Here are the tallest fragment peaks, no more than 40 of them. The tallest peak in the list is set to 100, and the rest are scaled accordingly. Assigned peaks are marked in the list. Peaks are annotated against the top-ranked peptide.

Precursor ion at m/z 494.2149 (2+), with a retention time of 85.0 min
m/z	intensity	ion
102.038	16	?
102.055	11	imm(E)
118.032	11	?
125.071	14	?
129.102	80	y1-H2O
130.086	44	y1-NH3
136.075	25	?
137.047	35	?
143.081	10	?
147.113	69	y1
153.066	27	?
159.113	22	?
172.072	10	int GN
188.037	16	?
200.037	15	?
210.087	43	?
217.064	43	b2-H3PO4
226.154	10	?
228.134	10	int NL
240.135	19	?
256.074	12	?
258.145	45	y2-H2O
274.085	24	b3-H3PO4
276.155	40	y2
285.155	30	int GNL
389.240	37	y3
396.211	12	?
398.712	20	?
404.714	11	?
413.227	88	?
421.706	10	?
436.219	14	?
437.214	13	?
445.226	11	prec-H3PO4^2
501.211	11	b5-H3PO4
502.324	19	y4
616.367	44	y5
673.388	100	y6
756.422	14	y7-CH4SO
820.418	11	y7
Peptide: S(ph)M(ox)GNLLEK, high
Chemical formula: C37H67N10O17PS; Calculated monoisotopic mass: 986.4144 Da; Backbone bonds with an ion: 7 of 7; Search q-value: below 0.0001; Protein match: Plakophilin-2 (PKP2, Q99959); Protein's organism: Homo sapiens; Observed mass: 986.415 Da

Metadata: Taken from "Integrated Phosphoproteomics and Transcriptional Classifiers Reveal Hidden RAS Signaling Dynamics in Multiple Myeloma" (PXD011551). The sample was obtained from Homo sapiens. Phosphoproteomics of human multiple myeloma cell lines to study RAS-related signaling. Here two lines, MM.1S and AMO-1, are profiled in three biological replicates each, label-free. Proteins were proteolysed with trypsin. How were the spectra acquired? On Q Exactive Plus, using HCD.